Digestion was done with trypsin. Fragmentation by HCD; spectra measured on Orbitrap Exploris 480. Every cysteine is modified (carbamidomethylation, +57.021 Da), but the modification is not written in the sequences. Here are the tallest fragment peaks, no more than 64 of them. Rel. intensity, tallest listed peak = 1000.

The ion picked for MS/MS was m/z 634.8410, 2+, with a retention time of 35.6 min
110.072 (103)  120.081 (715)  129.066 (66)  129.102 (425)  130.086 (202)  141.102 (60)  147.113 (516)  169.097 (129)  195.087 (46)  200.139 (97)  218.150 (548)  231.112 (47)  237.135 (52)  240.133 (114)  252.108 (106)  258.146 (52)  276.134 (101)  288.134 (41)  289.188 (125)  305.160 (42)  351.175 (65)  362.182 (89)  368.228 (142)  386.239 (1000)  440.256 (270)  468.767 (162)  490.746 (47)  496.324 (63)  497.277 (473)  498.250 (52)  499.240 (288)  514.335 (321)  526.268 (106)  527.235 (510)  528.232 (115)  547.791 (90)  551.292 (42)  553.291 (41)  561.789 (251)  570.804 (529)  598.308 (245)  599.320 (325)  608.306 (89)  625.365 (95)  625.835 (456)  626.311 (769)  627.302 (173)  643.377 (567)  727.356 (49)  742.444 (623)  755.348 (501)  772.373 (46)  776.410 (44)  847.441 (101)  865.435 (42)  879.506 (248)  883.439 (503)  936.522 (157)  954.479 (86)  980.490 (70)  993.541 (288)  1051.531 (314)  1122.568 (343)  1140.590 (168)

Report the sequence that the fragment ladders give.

The neutral mass of the precursor (m/z 634.8410, 2+) is 1267.667 Da.

y series from the C-terminal end, starting value H2O + H+ (19.018):
y1 147.113: +128.095 = K
y2 218.150: +71.037 = A
y3 289.188: +71.038 = A
y4 386.239: +97.051 = P
y5 514.335: +128.096 = K
y6 643.377: +129.042 = E
y7 742.444: +99.067 = V
y8 879.506: +137.062 = H
y9 936.522: +57.016 = G
y10 993.541: +57.019 = G
Intact peptide (MH+) less the final y ion: 275.13 = perhaps F + Q, or K + M(+15.99) (order unknown)

The b ladder begins at 1.007 (a proton) and is read from the N-terminus:
b? 129.066: +128.059 = perhaps Q, or A + G (order unknown)
b? 276.134: +147.068 = F
b? 527.235: +251.101 = perhaps H + N (order unknown)
b? 626.311: +99.076 = V
b? 755.348: +129.037 = E
b? 883.439: +128.091 = K
b? 980.490: +97.051 = P
b? 1051.531: +71.041 = A
b? 1122.568: +71.037 = A
Step from the last b ion to MH+ less water: 128.10 = K

From these steps alone: {128.059}FGGHVEKPAAK.

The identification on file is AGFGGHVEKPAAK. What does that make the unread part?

AG weighs 128.059, for the gap of 128.059.
Total: 1267.667 Da calculated, 1267.667 Da from the precursor.

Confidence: 0.99
Assignments:
* 110.072 = imm(H)
* 120.081 = imm(F)
* 129.066 = b2
* 129.102 = y1-H2O
* 130.086 = y1-NH3
* 141.102 = internal PA-CO
* 147.113 = y1
* 169.097 = internal PA
* 195.087 = internal GH
* 200.139 = y2-H2O
* 218.150 = y2
* 237.135 = internal HV
* 240.133 = internal PAA
* 252.108 = internal GGH
* 258.146 = internal EK
* 276.134 = b3
* 289.188 = y3
* 351.175 = internal GGHV
* 368.228 = y4-H2O
* 386.239 = y4
* 440.256 = y8(2+)
* 468.767 = y9(2+)
* 490.746 = b10(2+)
* 497.277 = y10(2+)
* 499.240 = a6
* 514.335 = y5
* 526.268 = b11(2+)
* 527.235 = b6
* 561.789 = b12(2+)
* 570.804 = y11(2+)
* 598.308 = a7
* 599.320 = y12(2+)
* 625.365 = y6-H2O
* 625.835 = p-H2O(2+)
* 626.311 = b7
* 643.377 = y6
* 727.356 = a8
* 742.444 = y7
* 755.348 = b8
* 865.435 = b9-H2O
* 879.506 = y8
* 883.439 = b9
* 936.522 = y9
* 980.490 = b10
* 993.541 = y10
* 1051.531 = b11
* 1122.568 = b12